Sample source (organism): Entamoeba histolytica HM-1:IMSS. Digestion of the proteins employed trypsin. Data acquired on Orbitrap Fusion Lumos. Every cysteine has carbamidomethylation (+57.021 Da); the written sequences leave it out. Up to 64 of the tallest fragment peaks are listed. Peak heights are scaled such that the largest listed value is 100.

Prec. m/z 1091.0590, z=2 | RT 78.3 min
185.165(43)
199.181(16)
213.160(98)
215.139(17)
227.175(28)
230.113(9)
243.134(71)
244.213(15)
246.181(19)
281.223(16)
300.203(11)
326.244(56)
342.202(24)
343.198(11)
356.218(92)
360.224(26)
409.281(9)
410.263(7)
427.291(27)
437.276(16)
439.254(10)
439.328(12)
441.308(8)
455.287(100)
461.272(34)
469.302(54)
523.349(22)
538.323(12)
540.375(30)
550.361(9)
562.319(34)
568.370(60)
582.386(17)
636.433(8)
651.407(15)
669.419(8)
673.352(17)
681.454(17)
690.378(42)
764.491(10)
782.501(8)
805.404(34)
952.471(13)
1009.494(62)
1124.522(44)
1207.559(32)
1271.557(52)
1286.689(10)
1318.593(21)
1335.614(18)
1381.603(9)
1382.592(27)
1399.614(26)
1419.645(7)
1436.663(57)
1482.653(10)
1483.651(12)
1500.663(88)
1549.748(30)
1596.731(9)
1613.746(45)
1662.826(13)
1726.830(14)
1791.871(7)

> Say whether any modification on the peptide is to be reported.
Yes. The peptide carries the following: oxidation on M9.

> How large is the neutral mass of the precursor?
Taking the proton mass 1.00728 off the m/z and then multiplying by 2 gives 2180.103 Da.

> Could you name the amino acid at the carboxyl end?
Lysine, symbol K.

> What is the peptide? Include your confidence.
- VLLELLTQM[Oxidation]DGFDQTTNVK, 99%

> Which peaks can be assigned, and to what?
* 455.287 = b4
* 213.160 = b2
* 356.218 = LLE internal
* 1500.663 = y13
* 243.134 = LE internal
* 1009.494 = y9
* 568.370 = b5
* 1436.663 = y13-CH4SO
* 326.244 = b3
* 469.302 = LLEL internal
* 1271.557 = y11
* 1613.746 = y14
* 1124.522 = y10
* 185.165 = a2
* 690.378 = y6
* 805.404 = y7
* 562.319 = y5
* 461.272 = y4
* 1207.559 = y11-CH4SO
* 1549.748 = y14-CH4SO
* 540.375 = a5
* 227.175 = LL internal
* 427.291 = a4
* 1382.592 = y12-NH3
* 1399.614 = y12
* 360.224 = y3
* 246.181 = y2
* 1335.614 = y12-CH4SO
* 673.352 = y6-NH3
* 215.139 = LT internal
* 681.454 = b6
* 437.276 = b4-H2O
* 199.181 = LL-CO internal
* 1726.830 = y15
* 952.471 = y8
* 1662.826 = y15-CH4SO
* 1483.651 = y13-H2O isotope
* 343.198 = y3-NH3
* 764.491 = b7-H2O
* 1482.653 = y13-H2O
* 230.113 = TQ internal
* 1381.603 = y12-H2O
* 1596.731 = y14-NH3
* 550.361 = b5-H2O
* 782.501 = b7
* 1791.871 = y16-CH4SO

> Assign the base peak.
That's b4 at m/z 455.287, in other words the first 4 residues (VLLE), charge 1+.

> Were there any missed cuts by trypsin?
None present.